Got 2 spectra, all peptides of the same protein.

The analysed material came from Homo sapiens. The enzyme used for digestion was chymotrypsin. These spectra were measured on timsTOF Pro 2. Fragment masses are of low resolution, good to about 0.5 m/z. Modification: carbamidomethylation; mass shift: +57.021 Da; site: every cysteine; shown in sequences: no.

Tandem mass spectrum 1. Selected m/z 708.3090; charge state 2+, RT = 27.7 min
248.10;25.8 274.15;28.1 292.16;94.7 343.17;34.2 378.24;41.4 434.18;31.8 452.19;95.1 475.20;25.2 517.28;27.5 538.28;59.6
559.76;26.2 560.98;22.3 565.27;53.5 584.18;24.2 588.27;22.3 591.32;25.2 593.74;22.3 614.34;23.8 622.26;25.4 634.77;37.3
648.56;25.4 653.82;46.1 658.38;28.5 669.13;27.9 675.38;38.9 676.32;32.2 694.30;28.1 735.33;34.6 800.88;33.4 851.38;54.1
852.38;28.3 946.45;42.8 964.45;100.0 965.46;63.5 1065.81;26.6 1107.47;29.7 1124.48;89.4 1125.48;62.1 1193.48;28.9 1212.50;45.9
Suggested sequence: TKFSEEELCSW - 99%
Annotated peaks:
248.10;25.8(none) 274.15;28.1(y(2)-H2O) 292.16;94.7(y(2)) 343.17;34.2(none) 378.24;41.4(none) 434.18;31.8(y(3)-H2O) 452.19;95.1(y(3)) 475.20;25.2(none) 517.28;27.5(none) 538.28;59.6(none)
559.76;26.2(none) 560.98;22.3(none) 565.27;53.5(y(4)) 584.18;24.2(none) 588.27;22.3(none) 591.32;25.2(none) 593.74;22.3(none) 614.34;23.8(none) 622.26;25.4(none) 634.77;37.3(none)
648.56;25.4(none) 653.82;46.1(none) 658.38;28.5(none) 669.13;27.9(none) 675.38;38.9(none) 676.32;32.2(none) 694.30;28.1(y(5)) 735.33;34.6(none) 800.88;33.4(none) 851.38;54.1(b(7))
852.38;28.3(b(7) iso1) 946.45;42.8(b(8)-H2O) 964.45;100.0(b(8)) 965.46;63.5(b(8) iso1) 1065.81;26.6(none) 1107.47;29.7(b(9)-NH3) 1124.48;89.4(b(9)) 1125.48;62.1(b(9) iso1) 1193.48;28.9(b(10)-H2O) 1212.50;45.9(none)

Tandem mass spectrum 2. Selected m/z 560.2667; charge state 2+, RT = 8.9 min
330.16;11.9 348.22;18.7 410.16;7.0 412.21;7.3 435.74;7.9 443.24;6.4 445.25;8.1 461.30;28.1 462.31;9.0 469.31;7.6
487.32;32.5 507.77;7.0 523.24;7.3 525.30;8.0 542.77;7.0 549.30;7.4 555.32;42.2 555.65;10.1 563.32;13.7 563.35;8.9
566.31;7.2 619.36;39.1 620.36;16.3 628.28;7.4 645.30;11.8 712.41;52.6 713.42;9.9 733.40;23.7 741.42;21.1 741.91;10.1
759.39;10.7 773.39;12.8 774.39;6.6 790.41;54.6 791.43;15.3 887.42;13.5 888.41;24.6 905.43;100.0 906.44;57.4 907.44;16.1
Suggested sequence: DVDGNGTISKN - 99%
Annotated peaks:
330.16;11.9(b(3)) 348.22;18.7(y(3)) 410.16;7.0(none) 412.21;7.3(none) 435.74;7.9(none) 443.24;6.4(y(4)-H2O) 445.25;8.1(none) 461.30;28.1(y(4)) 462.31;9.0(y(4) iso1) 469.31;7.6(none)
487.32;32.5(none) 507.77;7.0(none) 523.24;7.3(none) 525.30;8.0(none) 542.77;7.0(none) 549.30;7.4(none) 555.32;42.2(none) 555.65;10.1(none) 563.32;13.7(none) 563.35;8.9(none)
566.31;7.2(none) 619.36;39.1(y(6)) 620.36;16.3(y(6) iso1) 628.28;7.4(none) 645.30;11.8(none) 712.41;52.6(none) 713.42;9.9(none) 733.40;23.7(y(7)) 741.42;21.1(none) 741.91;10.1(none)
759.39;10.7(none) 773.39;12.8(y(8)-NH3) 774.39;6.6(y(8)-NH3 iso1) 790.41;54.6(y(8)) 791.43;15.3(y(8) iso1) 887.42;13.5(y(9)-H2O) 888.41;24.6(y(9)-NH3) 905.43;100.0(y(9)) 906.44;57.4(y(9) iso1) 907.44;16.1(none)

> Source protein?
Recoverin (RCVRN, P35243).

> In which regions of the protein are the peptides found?
TKFSEEELCSW (21-31), DVDGNGTISKN (110-120).

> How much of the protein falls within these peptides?
The coverage comes to 22 of 200 residues, or 11%.